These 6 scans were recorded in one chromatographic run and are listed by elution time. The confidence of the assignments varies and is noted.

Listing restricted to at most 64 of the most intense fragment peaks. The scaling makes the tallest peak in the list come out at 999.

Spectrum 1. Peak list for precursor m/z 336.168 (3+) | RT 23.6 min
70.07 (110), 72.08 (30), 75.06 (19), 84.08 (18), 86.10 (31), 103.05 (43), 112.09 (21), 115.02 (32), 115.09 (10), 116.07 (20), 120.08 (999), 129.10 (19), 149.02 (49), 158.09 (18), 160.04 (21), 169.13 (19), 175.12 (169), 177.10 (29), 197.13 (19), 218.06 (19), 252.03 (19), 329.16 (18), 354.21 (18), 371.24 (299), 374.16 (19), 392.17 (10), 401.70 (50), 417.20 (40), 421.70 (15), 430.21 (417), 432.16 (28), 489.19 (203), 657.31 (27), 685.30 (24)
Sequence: FGC(cam)RDPVR, 99%
Calculated mass: 1005.4814 Da
Measured neutral mass: 1005.482 Da
Fragment assignments:
70.07 110 immonium P
72.08 30 immonium V
75.06 19 ?
84.08 18 ?
86.10 31 ?
103.05 43 ?
112.09 21 immonium R-NH3
115.02 32 ?
115.09 10 ?
116.07 20 ?
120.08 999 immonium F
129.10 19 ?
149.02 49 ?
158.09 18 y1-NH3+
160.04 21 ?
169.13 19 internal PV-CO
175.12 169 y1+
177.10 29 a2+
197.13 19 internal PV
218.06 19 internal GC(cam)
252.03 19 ?
329.16 18 ?
354.21 18 y3-NH3+
371.24 299 y3+
374.16 19 internal GC(cam)R
392.17 10 ?
401.70 50 y6++
417.20 40 ?
421.70 15 y7-NH3++
430.21 417 y7++
432.16 28 internal C(cam)RD
489.19 203 internal GC(cam)RD
657.31 27 ?
685.30 24 ?

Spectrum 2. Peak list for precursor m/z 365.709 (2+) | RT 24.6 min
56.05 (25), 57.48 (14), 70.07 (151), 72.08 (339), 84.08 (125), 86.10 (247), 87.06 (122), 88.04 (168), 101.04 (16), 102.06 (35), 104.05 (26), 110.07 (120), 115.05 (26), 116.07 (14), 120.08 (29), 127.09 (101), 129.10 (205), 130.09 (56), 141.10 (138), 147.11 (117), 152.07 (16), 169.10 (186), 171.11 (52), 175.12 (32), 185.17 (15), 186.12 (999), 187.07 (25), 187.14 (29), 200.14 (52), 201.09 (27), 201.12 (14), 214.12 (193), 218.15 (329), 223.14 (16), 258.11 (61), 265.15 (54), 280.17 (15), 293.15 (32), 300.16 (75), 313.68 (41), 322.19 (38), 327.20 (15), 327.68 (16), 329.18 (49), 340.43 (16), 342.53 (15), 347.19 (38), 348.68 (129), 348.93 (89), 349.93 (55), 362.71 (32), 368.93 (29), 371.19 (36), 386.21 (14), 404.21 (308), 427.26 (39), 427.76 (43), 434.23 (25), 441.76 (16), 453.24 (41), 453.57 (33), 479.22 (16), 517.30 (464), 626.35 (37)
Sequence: GGVLQEK, 60%
Measured neutral mass: 729.403 Da
Fragment assignments:
56.05 25 ?
57.48 14 ?
70.07 151 ?
72.08 339 immonium V
84.08 125 immonium K-NH3
86.10 247 immonium L/I
87.06 122 a2+
88.04 168 ?
101.04 16 ?
102.06 35 immonium E
104.05 26 ?
110.07 120 ?
115.05 26 b2+
116.07 14 ?
120.08 29 ?
127.09 101 ?
129.10 205 y1-H2O+
130.09 56 y1-NH3+
141.10 138 ?
147.11 117 y1+
152.07 16 ?
169.10 186 ?
171.11 52 ?
175.12 32 ?
185.17 15 ?
186.12 999 a3+
187.07 25 ?
187.14 29 ?
200.14 52 ?
201.09 27 ?
201.12 14 ?
214.12 193 b3+
218.15 329 ?
223.14 16 ?
258.11 61 internal QE
265.15 54 ?
280.17 15 ?
293.15 32 ?
300.16 75 ?
313.68 41 ?
322.19 38 ?
327.20 15 b4+
327.68 16 ?
329.18 49 ?
340.43 16 ?
342.53 15 ?
347.19 38 ?
348.68 129 ?
348.93 89 ?
349.93 55 ?
362.71 32 ?
368.93 29 ?
371.19 36 internal LQE
386.21 14 y3-H2O+
404.21 308 y3+
427.26 39 ?
427.76 43 ?
434.23 25 ?
441.76 16 ?
453.24 41 ?
453.57 33 ?
479.22 16 ?
517.30 464 y4+
626.35 37 ?

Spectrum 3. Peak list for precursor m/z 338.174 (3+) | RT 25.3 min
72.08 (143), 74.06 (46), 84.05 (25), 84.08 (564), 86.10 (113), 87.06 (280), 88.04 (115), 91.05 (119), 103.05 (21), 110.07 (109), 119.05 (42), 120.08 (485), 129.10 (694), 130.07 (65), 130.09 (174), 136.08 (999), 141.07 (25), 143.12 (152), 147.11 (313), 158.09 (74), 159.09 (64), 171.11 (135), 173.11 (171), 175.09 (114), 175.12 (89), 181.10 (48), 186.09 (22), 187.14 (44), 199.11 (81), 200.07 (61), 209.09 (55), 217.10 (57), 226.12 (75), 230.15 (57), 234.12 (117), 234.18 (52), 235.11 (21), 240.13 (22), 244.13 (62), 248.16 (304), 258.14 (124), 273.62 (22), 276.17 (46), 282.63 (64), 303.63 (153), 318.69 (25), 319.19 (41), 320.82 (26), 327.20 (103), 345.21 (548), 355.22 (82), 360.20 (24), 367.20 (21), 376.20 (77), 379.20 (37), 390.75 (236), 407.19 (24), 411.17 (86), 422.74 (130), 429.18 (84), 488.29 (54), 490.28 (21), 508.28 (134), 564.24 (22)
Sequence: NFNETFLK, 30%
Measured neutral mass: 1011.500 Da
Fragment assignments:
72.08 143 ?
74.06 46 y1++
84.05 25 immonium E-H2O
84.08 564 immonium K-NH3
86.10 113 immonium L/I
87.06 280 a1+
88.04 115 ?
91.05 119 ?
103.05 21 ?
110.07 109 ?
119.05 42 ?
120.08 485 immonium F
129.10 694 y1-H2O+
130.07 65 ?
130.09 174 y1-NH3+
136.08 999 ?
141.07 25 ?
143.12 152 ?
147.11 313 y1+
158.09 74 ?
159.09 64 ?
171.11 135 ?
173.11 171 ?
175.09 114 ?
175.12 89 ?
181.10 48 ?
186.09 22 ?
187.14 44 ?
199.11 81 ?
200.07 61 ?
209.09 55 ?
217.10 57 ?
226.12 75 ?
230.15 57 ?
234.12 117 a2+
234.18 52 ?
235.11 21 ?
240.13 22 ?
244.13 62 ?
248.16 304 ?
258.14 124 ?
273.62 22 ?
276.17 46 ?
282.63 64 ?
303.63 153 ?
318.69 25 ?
319.19 41 ?
320.82 26 ?
327.20 103 ?
345.21 548 ?
355.22 82 ?
360.20 24 ?
367.20 21 y6-H2O++
376.20 77 y6++
379.20 37 ?
390.75 236 ?
407.19 24 ?
411.17 86 ?
422.74 130 ?
429.18 84 ?
488.29 54 ?
490.28 21 ?
508.28 134 ?
564.24 22 ?

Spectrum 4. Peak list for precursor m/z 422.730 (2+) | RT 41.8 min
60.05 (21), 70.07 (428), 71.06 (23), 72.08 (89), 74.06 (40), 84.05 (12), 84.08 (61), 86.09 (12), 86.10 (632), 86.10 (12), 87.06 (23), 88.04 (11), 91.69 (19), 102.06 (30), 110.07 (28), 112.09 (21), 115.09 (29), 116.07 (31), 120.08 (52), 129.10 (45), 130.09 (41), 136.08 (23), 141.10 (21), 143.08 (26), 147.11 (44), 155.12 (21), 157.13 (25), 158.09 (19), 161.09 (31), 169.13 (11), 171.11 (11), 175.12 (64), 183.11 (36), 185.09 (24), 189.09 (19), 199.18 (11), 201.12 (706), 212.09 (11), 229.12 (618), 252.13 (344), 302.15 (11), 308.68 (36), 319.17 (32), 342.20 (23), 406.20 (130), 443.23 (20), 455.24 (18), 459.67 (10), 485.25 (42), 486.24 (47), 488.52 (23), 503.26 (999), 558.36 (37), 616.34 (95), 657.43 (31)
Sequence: DLLPSGSR, 99%
Calculated mass: 843.4450 Da
Measured neutral mass: 843.445 Da
Fragment assignments:
60.05 21 immonium S
70.07 428 immonium P
71.06 23 ?
72.08 89 ?
74.06 40 ?
84.05 12 ?
84.08 61 ?
86.09 12 ?
86.10 632 immonium L/I
86.10 12 ?
87.06 23 ?
88.04 11 a1+
91.69 19 ?
102.06 30 ?
110.07 28 ?
112.09 21 immonium R-NH3
115.09 29 ?
116.07 31 ?
120.08 52 ?
129.10 45 ?
130.09 41 ?
136.08 23 ?
141.10 21 ?
143.08 26 ?
147.11 44 ?
155.12 21 ?
157.13 25 ?
158.09 19 y1-NH3+
161.09 31 ?
169.13 11 ?
171.11 11 ?
175.12 64 y1+
183.11 36 ?
185.09 24 internal PS
189.09 19 ?
199.18 11 ?
201.12 706 a2+
212.09 11 ?
229.12 618 b2+
252.13 344 y5++
302.15 11 y3-NH3+
308.68 36 y6++
319.17 32 y3+
342.20 23 b3+
406.20 130 y4+
443.23 20 ?
455.24 18 ?
459.67 10 ?
485.25 42 y5-H2O+
486.24 47 ?
488.52 23 ?
503.26 999 y5+
558.36 37 ?
616.34 95 y6+
657.43 31 ?

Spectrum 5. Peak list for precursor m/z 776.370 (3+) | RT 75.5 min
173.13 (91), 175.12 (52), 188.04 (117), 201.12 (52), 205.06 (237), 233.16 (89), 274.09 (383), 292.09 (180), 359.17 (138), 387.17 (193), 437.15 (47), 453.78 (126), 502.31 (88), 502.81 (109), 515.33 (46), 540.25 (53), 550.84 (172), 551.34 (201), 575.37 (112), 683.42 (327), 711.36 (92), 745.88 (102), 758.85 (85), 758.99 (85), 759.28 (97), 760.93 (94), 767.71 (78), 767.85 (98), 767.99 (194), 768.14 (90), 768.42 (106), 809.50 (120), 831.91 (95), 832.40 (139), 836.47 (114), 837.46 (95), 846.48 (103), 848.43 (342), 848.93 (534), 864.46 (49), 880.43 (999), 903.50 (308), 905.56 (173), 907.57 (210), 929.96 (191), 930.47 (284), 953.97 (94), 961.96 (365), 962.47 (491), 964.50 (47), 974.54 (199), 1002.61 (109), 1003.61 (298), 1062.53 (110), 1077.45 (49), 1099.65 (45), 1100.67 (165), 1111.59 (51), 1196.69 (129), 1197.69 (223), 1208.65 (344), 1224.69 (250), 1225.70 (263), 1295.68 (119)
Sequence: GM(ox)SIYPGYM(ox)SPHAGYPAGGLLR, 99%
Calculated mass: 2326.0875 Da
Measured neutral mass: 2326.088 Da
Fragment assignments:
173.13 91 ?
175.12 52 y1+
188.04 117 ?
201.12 52 ?
205.06 237 b2+
233.16 89 ?
274.09 383 b3-H2O+
292.09 180 b3+
359.17 138 ?
387.17 193 b4-H2O+
437.15 47 ?
453.78 126 ?
502.31 88 ?
502.81 109 ?
515.33 46 y5+
540.25 53 ?
550.84 172 ?
551.34 201 ?
575.37 112 ?
683.42 327 y7+
711.36 92 ?
745.88 102 ?
758.85 85 ?
758.99 85 ?
759.28 97 ?
760.93 94 ?
767.71 78 ?
767.85 98 ?
767.99 194 ?
768.14 90 ?
768.42 106 ?
809.50 120 ?
831.91 95 y16++
832.40 139 y16++ M+1
836.47 114 ?
837.46 95 ?
846.48 103 y8+
848.43 342 y17-CH4SO++
848.93 534 y17-CH4SO++ M+1
864.46 49 ?
880.43 999 y17++
903.50 308 y9+
905.56 173 ?
907.57 210 ?
929.96 191 y18-CH4SO++
930.47 284 y18-CH4SO++ M+1
953.97 94 ?
961.96 365 y18++
962.47 491 y18++ M+1
964.50 47 ?
974.54 199 y10+
1002.61 109 ?
1003.61 298 ?
1062.53 110 ?
1077.45 49 ?
1099.65 45 ?
1100.67 165 ?
1111.59 51 ?
1196.69 129 ?
1197.69 223 ?
1208.65 344 y12+
1224.69 250 ?
1225.70 263 ?
1295.68 119 y13+

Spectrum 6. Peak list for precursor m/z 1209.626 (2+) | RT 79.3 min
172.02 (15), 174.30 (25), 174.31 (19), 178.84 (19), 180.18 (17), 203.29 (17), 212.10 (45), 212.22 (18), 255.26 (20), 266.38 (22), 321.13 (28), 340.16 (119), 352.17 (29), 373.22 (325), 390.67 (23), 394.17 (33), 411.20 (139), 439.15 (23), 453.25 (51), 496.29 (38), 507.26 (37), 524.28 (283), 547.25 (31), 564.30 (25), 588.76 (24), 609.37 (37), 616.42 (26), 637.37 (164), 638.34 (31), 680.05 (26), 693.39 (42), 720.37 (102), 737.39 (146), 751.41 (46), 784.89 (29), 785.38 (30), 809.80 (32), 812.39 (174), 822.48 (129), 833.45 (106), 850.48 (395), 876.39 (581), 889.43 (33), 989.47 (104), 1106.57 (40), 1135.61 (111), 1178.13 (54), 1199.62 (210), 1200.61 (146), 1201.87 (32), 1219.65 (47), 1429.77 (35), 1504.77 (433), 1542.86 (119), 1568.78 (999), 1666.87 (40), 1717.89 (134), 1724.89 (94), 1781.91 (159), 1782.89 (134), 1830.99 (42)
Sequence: IPNQALGGVPGSQPLLPSGM(ox)DPTR, 90%
Calculated mass: 2417.2373 Da
Measured neutral mass: 2417.237 Da
Fragment assignments:
172.02 15 ?
174.30 25 ?
174.31 19 ?
178.84 19 ?
180.18 17 ?
203.29 17 ?
212.10 45 internal PN
212.22 18 ?
255.26 20 ?
266.38 22 ?
321.13 28 ?
340.16 119 internal PNQ
352.17 29 ?
373.22 325 y3+
390.67 23 ?
394.17 33 ?
411.20 139 internal PNQA
439.15 23 ?
453.25 51 b4+
496.29 38 a5+
507.26 37 b5-NH3+
524.28 283 b5+
547.25 31 ?
564.30 25 ?
588.76 24 ?
609.37 37 a6+
616.42 26 ?
637.37 164 b6+
638.34 31 ?
680.05 26 ?
693.39 42 ?
720.37 102 ?
737.39 146 ?
751.41 46 b8+
784.89 29 y15++
785.38 30 ?
809.80 32 ?
812.39 174 y8-CH4SO+
822.48 129 a9+
833.45 106 b9-NH3+
850.48 395 b9+
876.39 581 y8+
889.43 33 ?
989.47 104 y9+
1106.57 40 ?
1135.61 111 y11-CH4SO+
1178.13 54 ?
1199.62 210 y11+
1200.61 146 prec-H2O++
1201.87 32 ?
1219.65 47 b13+
1429.77 35 b15+
1504.77 433 y15-CH4SO+
1542.86 119 b16+
1568.78 999 y15+
1666.87 40 ?
1717.89 134 y18-CH4SO+
1724.89 94 y17+
1781.91 159 y18+
1782.89 134 ?
1830.99 42 ?

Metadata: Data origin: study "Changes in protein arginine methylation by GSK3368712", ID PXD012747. Sample from Homo sapiens. For digestion, trypsin was used. How were the ions fragmented? By HCD.